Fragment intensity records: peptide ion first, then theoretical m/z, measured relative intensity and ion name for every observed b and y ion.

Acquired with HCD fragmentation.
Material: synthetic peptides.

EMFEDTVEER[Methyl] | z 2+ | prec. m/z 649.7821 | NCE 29
189.135 [0.210] <y1>
261.090 [0.400] <b2>
318.177 [0.230] <y2>
324.172 [0.020] <y5^2+>
408.159 [0.070] <b3>
447.220 [0.370] <y3>
519.741 [0.080] <y8^2+>
546.288 [0.290] <y4>
647.336 [0.490] <y5>
762.363 [1.000] <y6>
891.405 [0.730] <y7>
1038.474 [0.760] <y8>

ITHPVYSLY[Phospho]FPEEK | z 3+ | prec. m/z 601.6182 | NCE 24
147.113 [0.060] <y1>
276.155 [0.130] <y2>
325.163 [0.210] <y5^2+>
356.195 [0.050] <b6^2+>
399.711 [0.110] <b7^2+>
502.251 [0.510] <y4>
503.220 [0.230] <y7^2+>
546.736 [0.100] <y8^2+>
548.319 [0.190] <b5>
577.768 [0.190] <b9^2+>
649.319 [0.460] <y5>
711.382 [0.250] <b6>
798.414 [0.420] <b7>
845.382 [0.120] <y13^2+>
892.349 [1.000] <y6>
911.499 [0.130] <b8>
1005.433 [0.290] <y7>
1092.465 [0.110] <y8>
1154.528 [0.120] <b9>

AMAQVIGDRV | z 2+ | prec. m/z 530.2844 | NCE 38
203.085 [0.540] <b2>
274.122 [0.120] <b3>
274.187 [0.270] <y2>
389.214 [0.040] <y3>
402.181 [0.070] <b4>
446.236 [0.460] <y4>
501.249 [0.020] <b5>
559.320 [1.000] <y5>
658.388 [0.690] <y6>
786.447 [0.260] <y7>
857.484 [0.530] <y8>
988.524 [0.020] <y9>

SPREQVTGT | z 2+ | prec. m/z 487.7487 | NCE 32
120.066 [0.460] <y1>
177.087 [0.368] <y2>
185.092 [0.026] <b2>
278.135 [0.092] <y3>
299.651 [0.197] <b5^2+>
341.193 [0.053] <b3>
349.185 [0.039] <b6^2+>
377.203 [0.039] <y4>
399.709 [0.197] <b7^2+>
428.220 [0.092] <b8^2+>
470.236 [0.158] <b4>
598.294 [0.934] <b5>
697.363 [1.000] <b6>
790.405 [0.026] <y7>
798.410 [0.684] <b7>
855.432 [0.263] <b8>

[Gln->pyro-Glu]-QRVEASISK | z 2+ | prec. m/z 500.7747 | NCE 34
147.113 [0.490] <y1>
234.145 [1.000] <y2>
268.140 [0.130] <b2>
327.664 [0.090] <b6^2+>
347.229 [0.070] <y3>
367.209 [0.030] <b3>
427.722 [0.070] <b8^2+>
434.261 [0.060] <y4>
496.251 [0.150] <b4>
505.298 [0.090] <y5>
567.289 [0.180] <b5>
634.341 [0.060] <y6>
654.321 [0.990] <b6>
733.409 [0.080] <y7>
767.405 [0.710] <b7>
854.437 [0.390] <b8>

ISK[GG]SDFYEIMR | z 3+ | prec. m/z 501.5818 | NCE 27
175.119 [0.160] <y1>
201.123 [0.090] <b2>
210.125 [0.030] <y3^2+>
306.159 [0.220] <y2>
323.164 [0.010] <b5^2+>
356.178 [0.120] <y5^2+>
396.698 [0.030] <b6^2+>
419.243 [0.540] <y3>
429.713 [0.020] <y6^2+>
443.261 [0.030] <b3>
478.230 [0.020] <b7^2+>
542.751 [0.010] <b8^2+>
548.286 [1.000] <y4>
645.320 [0.100] <b5>
651.811 [0.120] <y9^2+>
695.327 [0.250] <y10^2+>
711.349 [0.480] <y5>
792.389 [0.340] <b6>
858.418 [0.070] <y6>
955.452 [0.080] <b7>
973.445 [0.040] <y7>
1060.477 [0.130] <y8>
1084.495 [0.060] <b8>

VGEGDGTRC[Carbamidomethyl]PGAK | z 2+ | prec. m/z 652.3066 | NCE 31
147.113 [0.182] <y1>
157.097 [0.182] <b2>
218.150 [0.091] <y2>
372.224 [0.273] <y4>
423.716 [0.364] <y8^2+>
458.188 [0.273] <b5>
481.230 [0.182] <y9^2+>
509.740 [0.545] <y10^2+>
532.255 [0.091] <y5>
574.262 [0.455] <y11^2+>
602.772 [1.000] <y12^2+>
846.425 [0.636] <y8>
932.389 [0.182] <b9>
961.452 [0.182] <y9>
1018.473 [0.364] <y10>
1157.500 [0.273] <b12>
1204.537 [0.273] <y12>

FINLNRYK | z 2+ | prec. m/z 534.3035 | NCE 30
147.113 [0.050] <y1>
261.160 [0.170] <b2>
310.176 [0.020] <y2>
347.206 [0.020] <y5^2+>
375.203 [0.100] <b3>
404.227 [0.190] <y6^2+>
460.769 [0.190] <y7^2+>
580.320 [0.160] <y4>
693.404 [0.180] <y5>
758.431 [0.030] <b6>
807.447 [1.000] <y6>
920.531 [0.060] <y7>